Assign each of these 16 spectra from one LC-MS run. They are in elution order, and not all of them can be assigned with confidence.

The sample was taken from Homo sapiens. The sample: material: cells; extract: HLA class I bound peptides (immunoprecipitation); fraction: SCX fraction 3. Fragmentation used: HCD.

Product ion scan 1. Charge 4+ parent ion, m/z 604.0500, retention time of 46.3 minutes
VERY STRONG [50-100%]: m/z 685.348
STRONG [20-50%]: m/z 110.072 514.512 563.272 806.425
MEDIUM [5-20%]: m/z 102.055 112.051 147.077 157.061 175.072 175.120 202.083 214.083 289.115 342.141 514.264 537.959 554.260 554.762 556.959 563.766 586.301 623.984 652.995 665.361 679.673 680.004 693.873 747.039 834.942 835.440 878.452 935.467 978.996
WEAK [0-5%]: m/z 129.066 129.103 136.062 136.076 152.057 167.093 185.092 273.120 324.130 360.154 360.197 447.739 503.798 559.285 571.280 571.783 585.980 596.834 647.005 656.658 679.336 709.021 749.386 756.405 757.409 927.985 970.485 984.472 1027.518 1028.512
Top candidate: SSGGAPSNSGPQGHGEIHRVPTQR
Confidence: 99%
Other candidates: n/a
Monoisotopic mass: 2412.1643 Da
Mass error: +2.7 ppm
Intensity explained: 67%
Order not shown by the fragments: P11-Q12, G15-E16, I17-Q23
What each peak is: 685.348 y19^3+, 110.072 immonium H, 806.425 y14^2+, 835.440 y15^2+ M+1, 834.942 y15^2+, 693.873 y12^2+, 978.996 y18^2+, 147.077 a2, 652.995 y18^3+, 878.452 y16^2+, 202.083 int SN, 289.115 b4, 342.141 b5-H2O, 175.072 b2, 747.039 b23^3+, 214.083 b3-H2O, 623.984 y17^3+, 556.959 y15^3+, 157.061 b2-H2O, 102.055 immonium E, 665.361 y11^2+, 935.467 y17^2+, 537.959 y14^3+, 175.120 y1, 129.066 int GA, 360.154 b5, 709.021 y20^3+, 596.834 y10^2+, 585.980 y16^3+, 324.130 int HGE, 185.092 int PS, 1027.518 y19^2+, 970.485 y18-NH3^2+, 749.386 y13-NH3^2+, 503.798 y8^2+, 273.120 int SGGA

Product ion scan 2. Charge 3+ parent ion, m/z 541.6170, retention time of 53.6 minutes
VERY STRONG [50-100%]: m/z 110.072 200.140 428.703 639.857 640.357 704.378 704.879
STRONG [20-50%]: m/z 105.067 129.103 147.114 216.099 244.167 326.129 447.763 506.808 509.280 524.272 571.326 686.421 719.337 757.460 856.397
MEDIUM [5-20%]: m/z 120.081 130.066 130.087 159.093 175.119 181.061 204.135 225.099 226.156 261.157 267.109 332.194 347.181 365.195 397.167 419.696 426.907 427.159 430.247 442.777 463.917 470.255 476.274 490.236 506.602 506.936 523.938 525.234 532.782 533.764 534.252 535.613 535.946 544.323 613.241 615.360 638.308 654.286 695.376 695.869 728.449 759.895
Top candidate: SQEHEQRLAALQGR
Confidence: 99%
Other candidates: n/a
Monoisotopic mass: 1621.8285 Da
Mass error: +0.4 ppm
Intensity explained: 42%
Order not shown by the fragments: S1-Q2, A10-G13
What each peak is: 110.072 immonium H, 704.879 y12^2+ M+1, 704.378 y12^2+, 640.357 y11^2+ M+1, 639.857 y11^2+, 506.808 y9^2+, 216.099 b2, 571.326 y10^2+, 426.907 y11^3+, 535.946 precursor-NH3^3+, 544.323 y5, 535.613 precursor-H2O^3+, 695.869 y12-NH3^2+, 442.777 y8^2+, 615.360 y6, 728.449 y7, 175.119 y1, 695.376 y12-H2O^2+, 759.895 y13-NH3^2+

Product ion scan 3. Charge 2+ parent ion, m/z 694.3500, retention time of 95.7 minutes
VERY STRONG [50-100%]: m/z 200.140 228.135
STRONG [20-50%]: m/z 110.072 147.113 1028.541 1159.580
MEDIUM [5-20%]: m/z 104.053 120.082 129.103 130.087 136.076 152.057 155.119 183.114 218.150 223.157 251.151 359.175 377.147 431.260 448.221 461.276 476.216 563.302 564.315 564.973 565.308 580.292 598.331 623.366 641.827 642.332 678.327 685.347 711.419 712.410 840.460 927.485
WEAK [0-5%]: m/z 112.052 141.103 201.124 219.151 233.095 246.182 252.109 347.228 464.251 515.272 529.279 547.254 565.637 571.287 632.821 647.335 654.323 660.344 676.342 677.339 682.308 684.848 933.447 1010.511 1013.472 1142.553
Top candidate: NLMTSEIHNTVK selected as M+1
Confidence: 90%
Other candidates: n/a
Monoisotopic mass: 1385.6973 Da
Intensity explained: 70%
Order not shown by the fragments: N1-L2
What each peak is: 200.140 a2, 228.135 b2, 1028.541 y9, 1159.580 y10, 110.072 immonium H, 147.113 y1, 927.485 y8, 104.053 immonium M, 129.103 y1-H2O, 359.175 b3, 598.331 y5, 580.292 y10^2+, 183.114 int TV-H2O, 130.087 y1-NH3, 251.151 int IH, 461.276 y4, 711.419 y6, 685.347 precursor-NH3^2+, 840.460 y7, 223.157 int IH-CO, 233.095 int MT, 684.848 precursor-H2O^2+, 1142.553 y10-NH3, 571.287 y10-H2O^2+, 201.124 int TV, 252.109 int HN, 547.254 b5, 246.182 y2, 464.251 y8^2+, 347.228 y3

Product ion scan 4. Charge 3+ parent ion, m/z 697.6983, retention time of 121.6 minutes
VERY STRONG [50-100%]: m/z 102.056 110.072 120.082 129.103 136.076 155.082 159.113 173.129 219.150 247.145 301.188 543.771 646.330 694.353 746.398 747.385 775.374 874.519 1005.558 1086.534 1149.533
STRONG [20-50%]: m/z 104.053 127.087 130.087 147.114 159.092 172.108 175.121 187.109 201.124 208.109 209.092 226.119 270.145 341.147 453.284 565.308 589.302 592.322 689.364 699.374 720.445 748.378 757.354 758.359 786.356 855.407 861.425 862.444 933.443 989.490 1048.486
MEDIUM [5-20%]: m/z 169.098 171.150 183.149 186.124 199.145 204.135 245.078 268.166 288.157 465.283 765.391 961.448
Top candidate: GPLGKPGLPGMPGADGPPGHPGK
Confidence: 99%
Other candidates: n/a
Monoisotopic mass: 2090.0731 Da
Mass error: -0.0 ppm
Intensity explained: 42%
Order not shown by the fragments: G1-P2, G4-K5, P6-L8, P9-G10, G13-A14, G16-P17, P18-H20
What each peak is: 543.771 y12^2+, 110.072 immonium H, 155.082 b2, 301.188 y3, 1005.558 b11, 129.103 y1-H2O, 1086.534 y12, 746.398 y8, 874.519 b10, 127.087 a2, 341.147 int PGAD, 720.445 b8, 147.114 y1, 187.109 y2-NH3, 861.425 y9, 989.490 y11, 104.053 immonium M, 592.322 y6, 130.087 y1-NH3, 226.119 int PGA, 453.284 b5, 268.166 b3, 204.135 y2, 186.124 y2-H2O

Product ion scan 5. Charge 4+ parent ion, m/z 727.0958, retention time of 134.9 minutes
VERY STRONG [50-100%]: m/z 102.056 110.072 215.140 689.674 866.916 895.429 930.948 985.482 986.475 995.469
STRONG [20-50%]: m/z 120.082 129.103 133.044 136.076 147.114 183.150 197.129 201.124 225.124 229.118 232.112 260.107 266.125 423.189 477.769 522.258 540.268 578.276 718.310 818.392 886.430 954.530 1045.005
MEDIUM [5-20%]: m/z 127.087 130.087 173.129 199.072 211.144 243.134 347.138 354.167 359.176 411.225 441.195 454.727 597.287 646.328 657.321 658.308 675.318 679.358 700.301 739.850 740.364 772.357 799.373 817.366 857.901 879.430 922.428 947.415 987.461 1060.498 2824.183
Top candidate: ELESVC(cam)VVEAGPGTC(cam)TFDHRHLYTK
Confidence: 90%
Other candidates: n/a
Monoisotopic mass: 2904.3535 Da
Mass error: +0.2 ppm
Intensity explained: 67%
Order not shown by the fragments: E1-L2, E3-C6, G13-D18, H19-L22, Y23-T24
What each peak is: 895.429 y15^2+, 866.916 y14^2+, 930.948 y16^2+, 995.469 y17^2+, 110.072 immonium H, 102.056 a1, 215.140 a2, 578.276 y14^3+, 1045.005 y18^2+, 133.044 immonium C(cam), 954.530 y7, 129.103 y1-H2O, 232.112 int VC(cam)-CO, 260.107 int VC(cam), 136.076 immonium Y, 147.114 y1, 225.124 b2-H2O, 120.082 immonium F, 540.268 b5-H2O, 229.118 int VE, 477.769 y7^2+, 818.392 y13^2+, 718.310 b6, 201.124 int VE-CO, 886.430 y15-H2O^2+, 799.373 b7-H2O, 441.195 b4-H2O, 597.287 y15^3+, 243.134 b2, 354.167 b3-H2O, 922.428 y16-NH3^2+, 359.176 int VC(cam)V, 130.087 y1-NH3, 411.225 y3, 700.301 b6-H2O, 347.138 int SVC(cam)

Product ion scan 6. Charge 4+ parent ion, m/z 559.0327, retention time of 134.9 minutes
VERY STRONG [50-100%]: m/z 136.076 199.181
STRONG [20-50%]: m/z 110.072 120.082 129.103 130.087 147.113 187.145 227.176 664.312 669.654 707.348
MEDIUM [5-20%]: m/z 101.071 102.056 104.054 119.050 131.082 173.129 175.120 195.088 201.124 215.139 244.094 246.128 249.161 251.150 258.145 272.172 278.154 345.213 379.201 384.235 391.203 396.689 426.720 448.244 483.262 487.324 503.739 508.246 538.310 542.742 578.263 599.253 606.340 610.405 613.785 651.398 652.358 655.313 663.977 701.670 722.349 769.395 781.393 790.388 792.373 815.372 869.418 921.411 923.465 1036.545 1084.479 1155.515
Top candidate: ILLRNPGN(deam)QAAYEHFETMK
Confidence: 60%
Other candidates: ILLRNPGNQ(deam)AAYEHFETMK (prob. 35%)
What each peak is (first sequence): 136.076 immonium Y, 199.181 a2, 110.072 immonium H, 147.113 y1, 669.654 y17^3+, 129.103 y1-H2O, 120.082 immonium F, 130.087 y1-NH3, 227.176 b2, 707.348 y18^3+, 792.373 y6, 578.263 y9^2+, 1084.479 y8, 102.056 immonium E, 655.313 y5, 921.411 y7, 610.405 b5, 101.071 immonium Q, 1155.515 y9, 613.785 y10^2+, 542.742 y8^2+, 508.246 y4, 781.393 b14-NH3^2+, 244.094 int N(deam)Q, 396.689 y6^2+, 379.201 y3, 278.154 y2, 104.054 immonium M, 384.235 int LRN

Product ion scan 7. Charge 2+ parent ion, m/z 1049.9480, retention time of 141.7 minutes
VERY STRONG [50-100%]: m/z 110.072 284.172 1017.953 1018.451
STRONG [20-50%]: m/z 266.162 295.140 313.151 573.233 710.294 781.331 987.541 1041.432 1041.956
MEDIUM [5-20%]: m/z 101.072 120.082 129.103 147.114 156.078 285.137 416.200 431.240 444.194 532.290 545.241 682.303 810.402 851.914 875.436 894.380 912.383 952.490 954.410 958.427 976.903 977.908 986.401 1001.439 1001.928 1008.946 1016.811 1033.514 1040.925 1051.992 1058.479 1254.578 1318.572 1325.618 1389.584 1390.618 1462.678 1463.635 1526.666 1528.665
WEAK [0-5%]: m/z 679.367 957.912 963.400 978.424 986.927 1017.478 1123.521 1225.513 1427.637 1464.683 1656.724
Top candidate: PSQMEHAMETM(ox)MFTFHK
Confidence: 95%
Other candidates: n/a
Monoisotopic mass: 2097.8781 Da
Mass error: +1.6 ppm
Intensity explained: 75%
Order not shown by the fragments: T10-M11
What each peak is: 1018.451 precursor-CH4SO^2+ M+1, 110.072 immonium H, 1017.953 precursor-CH4SO^2+, 284.172 y2, 1041.432 b9, 781.331 b7, 313.151 b3, 710.294 b6, 266.162 y2-H2O, 295.140 b3-H2O, 573.233 b5, 1040.925 precursor-H2O^2+, 532.290 y4, 431.240 y3, 1389.584 y11, 912.383 b8, 682.303 a6, 444.194 b4, 120.082 immonium F, 147.114 y1, 1254.578 y10-CH4SO, 1526.666 y12, 1318.572 y10, 101.072 immonium Q, 285.137 int FH, 545.241 a5, 129.103 y1-H2O, 1058.479 y8, 1462.678 y12-CH4SO, 416.200 a4, 976.903 b16^2+, 1001.439 y16^2+, 894.380 b8-H2O, 810.402 y6, 957.912 y15^2+, 679.367 y5

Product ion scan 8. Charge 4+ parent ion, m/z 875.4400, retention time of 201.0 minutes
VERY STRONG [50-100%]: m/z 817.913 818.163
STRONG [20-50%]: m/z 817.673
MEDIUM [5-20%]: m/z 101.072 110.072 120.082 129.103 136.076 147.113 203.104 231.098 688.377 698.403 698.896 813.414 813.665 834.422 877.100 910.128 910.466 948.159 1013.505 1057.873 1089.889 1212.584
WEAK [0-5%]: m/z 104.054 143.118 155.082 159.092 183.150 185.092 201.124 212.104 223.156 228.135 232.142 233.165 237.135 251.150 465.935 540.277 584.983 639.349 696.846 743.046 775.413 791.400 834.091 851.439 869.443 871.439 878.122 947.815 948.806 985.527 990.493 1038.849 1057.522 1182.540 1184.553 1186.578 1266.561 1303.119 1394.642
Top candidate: TEPGGSQLVEQFTQQDLEDGRLGLEVGRPEGR selected as M+1
Confidence: 90%
Other candidates: n/a
Monoisotopic mass: 3496.7183 Da
Intensity explained: 24%
Order not shown by the fragments: T1-E2, G4-S6, F12-D16, L17-D19, G20-E30, G31-R32
What each peak is: 910.466 y24^3+ M+1, 203.104 a2, 1089.889 y30^3+, 877.100 y23^3+, 120.082 immonium F, 231.098 b2, 910.128 y24^3+, 834.422 y22^3+ M+1, 101.072 immonium Q, 698.403 y13^2+, 791.400 y21^3+, 851.439 b9-H2O, 1057.522 y29^3+, 232.142 y2, 584.983 y16^3+, 869.443 b9, 1186.578 y21^2+, 990.493 y26^3+, 834.091 y22^3+, 947.815 y25^3+, 465.935 y13^3+

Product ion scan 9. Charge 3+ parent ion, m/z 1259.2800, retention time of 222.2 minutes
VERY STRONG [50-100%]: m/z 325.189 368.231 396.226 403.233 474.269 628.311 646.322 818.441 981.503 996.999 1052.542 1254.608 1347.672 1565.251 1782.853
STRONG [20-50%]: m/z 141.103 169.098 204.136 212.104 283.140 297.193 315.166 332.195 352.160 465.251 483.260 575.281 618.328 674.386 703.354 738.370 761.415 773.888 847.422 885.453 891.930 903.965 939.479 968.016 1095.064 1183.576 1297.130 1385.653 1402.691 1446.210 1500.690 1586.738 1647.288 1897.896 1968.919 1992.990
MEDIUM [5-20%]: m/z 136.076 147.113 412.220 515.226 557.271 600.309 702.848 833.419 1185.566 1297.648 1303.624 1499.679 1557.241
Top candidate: APGGLSYPAASPTPHAAFLADPVSNMAMAYGSSLAAQGK selected as M+1
Confidence: 85%
Other candidates: APGGLSYPAASPTPHAAFLADPVSN(deam)MAMAYGSSLAAQGK (prob. 5%)
Monoisotopic mass: 3773.8182 Da
Intensity explained: 82%
Order not shown by the fragments: A1-P2, P8-A10, S11-H15, P22-V23, S24-N25, S33-L34
What each peak is (first sequence): 646.322 b7, 996.999 b21^2+, 1782.853 y18, 818.441 y9, 325.189 int PGGL, 981.503 y10, 1052.542 y11, 1565.251 y32^2+, 396.226 b5, 1254.608 y13, 628.311 b7-H2O, 403.233 y4, 368.231 a5, 474.269 y5, 618.328 a7, 212.104 int PGG, 773.888 b17^2+, 1183.576 y12, 1586.738 y16, 204.136 y2, 483.260 b6, 738.370 b16^2+, 903.965 b19^2+, 332.195 y3, 141.103 a2, 847.422 b18^2+, 283.140 b4, 703.354 b15^2+ M+1, 891.930 y18^2+, 169.098 b2, 1897.896 y19, 575.281 int PGGLSY, 674.386 y7, 315.166 y3-NH3, 939.479 b20^2+, 761.415 y8, 885.453 b10, 1095.064 b23^2+, 1992.990 b21, 1385.653 y14, 1968.919 y20, 465.251 b6-H2O, 412.220 int PGGLS, 702.848 b15^2+, 136.076 immonium Y, 147.113 y1

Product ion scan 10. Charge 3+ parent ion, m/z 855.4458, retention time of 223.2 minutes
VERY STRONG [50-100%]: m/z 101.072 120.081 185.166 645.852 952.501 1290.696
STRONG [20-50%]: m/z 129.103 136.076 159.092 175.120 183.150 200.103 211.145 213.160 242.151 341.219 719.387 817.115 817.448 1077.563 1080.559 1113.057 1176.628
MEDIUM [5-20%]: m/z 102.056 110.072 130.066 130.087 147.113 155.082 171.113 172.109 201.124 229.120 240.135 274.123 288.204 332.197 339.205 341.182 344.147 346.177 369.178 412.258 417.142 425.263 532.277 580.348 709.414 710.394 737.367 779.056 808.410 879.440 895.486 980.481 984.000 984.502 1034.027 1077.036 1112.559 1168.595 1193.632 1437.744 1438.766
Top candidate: VLQASVLDDWFPLQGGQ(deam)GQVHLR
Confidence: 65%
Other candidates: VLQASVLDDWFPLQGGQGQ(deam)VHLR (prob. 35%)
What each peak is (first sequence): 1290.696 y12, 120.081 immonium F, 185.166 a2, 101.072 immonium Q, 645.852 y12^2+, 952.501 y9, 213.160 b2, 341.219 b3, 183.150 int PL-CO, 159.092 immonium W, 1080.559 y10, 719.387 y13^2+, 242.151 int LQ, 175.120 y1, 211.145 int PL, 1176.628 y11-NH3, 1113.057 y20^2+ M+1, 200.103 int QA, 110.072 immonium H, 984.502 y17^2+ M+1, 425.263 y3, 339.205 int PLQ, 1112.559 y20^2+, 288.204 y2, 895.486 y8, 412.258 b4, 580.348 b6-H2O, 984.000 y17^2+, 229.120 int LD, 1193.632 y11, 417.142 int DDW, 1077.036 y19^2+, 709.414 y6, 201.124 int LD-CO, 344.147 int LDD, 172.109 int QA-CO

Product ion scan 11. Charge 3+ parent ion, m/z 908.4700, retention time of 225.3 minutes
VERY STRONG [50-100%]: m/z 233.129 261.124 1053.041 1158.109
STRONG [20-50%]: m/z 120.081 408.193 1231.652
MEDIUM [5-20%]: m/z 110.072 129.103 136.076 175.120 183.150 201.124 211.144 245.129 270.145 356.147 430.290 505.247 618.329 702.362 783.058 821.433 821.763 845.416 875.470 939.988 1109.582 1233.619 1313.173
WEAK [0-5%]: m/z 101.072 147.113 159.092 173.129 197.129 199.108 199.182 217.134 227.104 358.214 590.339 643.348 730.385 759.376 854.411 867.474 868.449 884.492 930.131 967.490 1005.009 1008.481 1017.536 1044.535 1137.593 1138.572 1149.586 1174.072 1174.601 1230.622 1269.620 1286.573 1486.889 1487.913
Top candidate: PYFPIPEEYTFIQNVPLEDRVR selected as M+1
Confidence: 90%
Other candidates: n/a
Monoisotopic mass: 2721.3803 Da
Intensity explained: 81%
Order not shown by the fragments: P6-E7, Y9-V15, P16-D19, R20-V21
What each peak is: 261.124 b2, 1158.109 y19^2+, 233.129 a2, 1053.041 y17^2+, 408.193 b3, 120.081 immonium F, 1231.652 y20^2+, 136.076 immonium Y, 183.150 int PI-CO, 245.129 int FP, 821.763 y20^3+ M+1, 1109.582 y18^2+, 505.247 b4, 175.120 y1, 430.290 y3, 939.988 y15^2+, 356.147 int PEE, 211.144 int PI, 618.329 b5, 821.433 y20^3+, 875.470 y14^2+, 1313.173 y21^2+, 217.134 int FP-CO, 358.214 int FPI, 867.474 y7-NH3, 227.104 int PE, 197.129 int VP, 590.339 a5, 1044.535 y17-NH3^2+, 1149.586 y19-NH3^2+, 199.108 int PE-CO, 884.492 y7, 101.072 immonium Q

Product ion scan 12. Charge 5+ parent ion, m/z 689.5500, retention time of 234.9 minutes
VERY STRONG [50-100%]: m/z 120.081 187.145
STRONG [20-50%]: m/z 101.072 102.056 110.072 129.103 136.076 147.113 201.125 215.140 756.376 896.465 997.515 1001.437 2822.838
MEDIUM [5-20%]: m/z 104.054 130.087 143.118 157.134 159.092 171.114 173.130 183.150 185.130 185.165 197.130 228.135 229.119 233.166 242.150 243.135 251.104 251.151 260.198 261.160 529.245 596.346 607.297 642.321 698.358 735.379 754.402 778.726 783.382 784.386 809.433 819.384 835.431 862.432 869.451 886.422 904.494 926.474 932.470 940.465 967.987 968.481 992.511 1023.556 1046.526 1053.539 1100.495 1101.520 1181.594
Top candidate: DYIHINIGALELSANHN(deam)ILQIVDVC(cam)HDVEK
Confidence: 35%
Other candidates: DYIHINIGALELSAN(deam)HNILQIVDVC(cam)HDVEK (prob. 30%); DYIHINIGALELSANHNILQ(deam)IVDVC(cam)HDVEK (prob. 20%)
What each peak is (first sequence): 110.072 immonium H, 997.515 b9, 136.076 immonium Y, 147.113 y1, 1001.437 y8, 102.056 immonium E, 756.376 b6, 129.103 y1-H2O, 101.072 immonium Q, 251.104 a2, 1100.495 y9, 926.474 b8, 529.245 b4, 778.726 y20^3+, 642.321 b5, 130.087 y1-NH3, 869.451 b7, 242.150 int IGA, 1046.526 y18^2+, 886.422 y7, 607.297 y10^2+

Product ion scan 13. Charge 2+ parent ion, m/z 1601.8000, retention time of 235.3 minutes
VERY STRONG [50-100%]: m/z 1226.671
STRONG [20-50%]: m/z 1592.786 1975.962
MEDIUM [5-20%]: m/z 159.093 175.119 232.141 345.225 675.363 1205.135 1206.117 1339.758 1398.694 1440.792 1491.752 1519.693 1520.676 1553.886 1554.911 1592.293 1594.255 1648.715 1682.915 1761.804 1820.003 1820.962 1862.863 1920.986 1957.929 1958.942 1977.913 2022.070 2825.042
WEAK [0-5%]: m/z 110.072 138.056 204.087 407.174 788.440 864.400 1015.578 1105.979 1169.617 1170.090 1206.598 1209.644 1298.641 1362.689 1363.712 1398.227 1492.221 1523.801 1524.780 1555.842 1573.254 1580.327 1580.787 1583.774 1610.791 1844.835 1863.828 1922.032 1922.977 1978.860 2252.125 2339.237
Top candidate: GYWASLDASTQTTHELTIPNNLIGC(cam)IIGR selected as M+1
Confidence: 90%
Other candidates: n/a
Monoisotopic mass: 3200.5924 Da
Intensity explained: 72%
Order not shown by the fragments: G1-W3, S5-D7, S9-Q11, P19-N20, N21-L22, G24-I26
What each peak is: 1226.671 y11, 1592.786 precursor-NH3^2+, 1975.962 b18, 1205.135 y22^2+, 675.363 y6, 1553.886 y14, 1440.792 y13, 1958.942 b18-NH3, 1339.758 y12, 1592.293 precursor-H2O^2+, 159.093 immonium W, 1820.003 y16, 1682.915 y15, 232.141 y2, 1761.804 b16, 1957.929 b18-H2O, 2022.070 y18, 175.119 y1, 1648.715 b15, 1519.693 b14, 345.225 y3, 1862.863 b17, 788.440 y7, 1844.835 b17-H2O, 1209.644 y11-NH3, 1169.617 y21^2+, 864.400 b8, 407.174 b3, 1362.689 y25^2+, 110.072 immonium H, 1015.578 y9, 1398.227 y26^2+

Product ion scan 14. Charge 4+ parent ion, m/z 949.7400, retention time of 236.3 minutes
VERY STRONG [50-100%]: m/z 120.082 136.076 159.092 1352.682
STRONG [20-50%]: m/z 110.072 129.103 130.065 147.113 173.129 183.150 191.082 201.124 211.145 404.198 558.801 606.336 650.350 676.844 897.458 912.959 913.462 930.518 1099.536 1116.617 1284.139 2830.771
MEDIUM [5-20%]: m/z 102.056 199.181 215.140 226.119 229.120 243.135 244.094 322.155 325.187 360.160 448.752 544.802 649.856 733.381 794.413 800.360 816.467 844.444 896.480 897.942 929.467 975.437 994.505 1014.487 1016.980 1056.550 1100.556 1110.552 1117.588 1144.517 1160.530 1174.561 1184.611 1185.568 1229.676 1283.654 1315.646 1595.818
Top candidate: LLGHGQPLNWISLEQN(deam)GIMVELPQLTIHQMPC(cam)K
Confidence: 55%
Other candidates: LLGHGQPLNWISLEQ(deam)NGIMVELPQLTIHQMPC(cam)K (prob. 35%)
What each peak is (first sequence): 159.092 immonium W, 1352.682 y11, 930.518 b9, 110.072 immonium H, 606.336 b6, 913.462 y15^2+ M+1, 404.198 y3, 558.801 b10^2+, 201.124 int IS, 676.844 y11^2+, 650.350 b12-NH3^2+, 211.145 int PL, 173.129 int IS-CO, 129.103 y1-H2O, 183.150 int PL-CO, 1284.139 y22^2+, 912.959 y15^2+, 147.113 y1, 800.360 y6, 816.467 b8, 360.160 int MVE, 244.094 int QN(deam), 1229.676 b11, 215.140 int LT, 243.135 int LE, 229.120 int VE, 1110.552 y9-NH3, 199.181 a2, 226.119 int QP, 1595.818 y27^2+, 325.187 int PLN, 649.856 b12-H2O^2+, 733.381 y12^2+, 1014.487 y8, 102.056 immonium E

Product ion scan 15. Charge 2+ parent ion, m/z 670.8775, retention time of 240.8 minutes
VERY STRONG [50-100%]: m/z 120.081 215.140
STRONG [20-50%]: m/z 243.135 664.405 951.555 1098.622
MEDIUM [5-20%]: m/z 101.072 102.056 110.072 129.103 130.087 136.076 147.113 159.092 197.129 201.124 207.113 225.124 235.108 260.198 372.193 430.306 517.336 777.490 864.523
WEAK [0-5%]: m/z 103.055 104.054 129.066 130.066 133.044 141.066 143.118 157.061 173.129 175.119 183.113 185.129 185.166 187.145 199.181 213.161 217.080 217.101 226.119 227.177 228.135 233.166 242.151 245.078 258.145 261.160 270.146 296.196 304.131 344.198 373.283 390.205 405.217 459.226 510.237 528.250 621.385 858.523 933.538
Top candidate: Q(deam)LFSSLFSGILK
Confidence: 99%
Other candidates: n/a
Monoisotopic mass: 1339.7388 Da
Mass error: +1.3 ppm
Intensity explained: 78%
Order not shown by the fragments: Q1-L2
What each peak is: 120.081 immonium F, 215.140 a2, 243.135 b2, 951.555 y9, 664.405 y6, 1098.622 y10, 864.523 y8, 147.113 y1, 777.490 y7, 260.198 y2, 129.103 y1-H2O, 207.113 int FS-CO, 517.336 y5, 372.193 b3-H2O, 235.108 int FS, 225.124 b2-H2O, 102.056 a1, 130.087 y1-NH3, 430.306 y4, 201.124 int SL, 183.113 int SL-H2O, 173.129 int SL-CO, 261.160 int LF, 459.226 b4-H2O, 258.145 int SGI, 233.166 int LF-CO, 199.181 int IL-CO, 405.217 int LFSG, 390.205 b3, 373.283 y3, 227.177 int IL, 933.538 y9-H2O

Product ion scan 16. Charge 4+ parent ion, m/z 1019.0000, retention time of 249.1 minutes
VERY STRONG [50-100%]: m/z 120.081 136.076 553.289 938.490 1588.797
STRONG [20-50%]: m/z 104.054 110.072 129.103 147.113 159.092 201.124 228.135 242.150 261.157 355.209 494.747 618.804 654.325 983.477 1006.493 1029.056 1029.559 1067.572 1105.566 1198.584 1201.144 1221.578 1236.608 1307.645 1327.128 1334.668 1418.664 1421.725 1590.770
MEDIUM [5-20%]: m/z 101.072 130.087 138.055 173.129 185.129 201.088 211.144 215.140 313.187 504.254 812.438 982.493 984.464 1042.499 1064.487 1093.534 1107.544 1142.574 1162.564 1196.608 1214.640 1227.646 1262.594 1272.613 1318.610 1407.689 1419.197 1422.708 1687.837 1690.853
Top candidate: TDLRFQSSAVMALQEAC(cam)EAYLVGLFEDTNLC(cam)AIHAK selected as M+1
Confidence: 85%
Other candidates: TDLRFQSSAVMALQ(deam)EAC(cam)EAYLVGLFEDTNLC(cam)AIHAK (prob. 5%)
Monoisotopic mass: 4070.9540 Da
Intensity explained: 58%
Order not shown by the fragments: T1-A9, L13-Q14, E15-A16, C17-A19, Y20-L21, G23-L24, F25-E26, D27-N29, L30-I33, H34-A35
What each peak is (first sequence): 120.081 immonium F, 1588.797 y14, 136.076 immonium Y, 553.289 b10^2+, 1105.566 b10, 1006.493 b9, 1307.645 b12, 129.103 y1-H2O, 654.325 b12^2+, 242.150 int LQ, 355.209 y3, 104.054 immonium M, 1418.664 y12, 618.804 b11^2+, 201.124 y2-NH3, 1236.608 b11, 147.113 y1, 110.072 immonium H, 228.135 int NL, 494.747 b9-H2O^2+, 185.129 int AL, 982.493 y17^2+, 101.072 immonium Q, 1162.564 y20^2+, 130.087 y1-NH3, 1142.574 y10, 1262.594 y22^2+, 1687.837 y15, 313.187 int ALQ, 201.088 int EA, 812.438 y7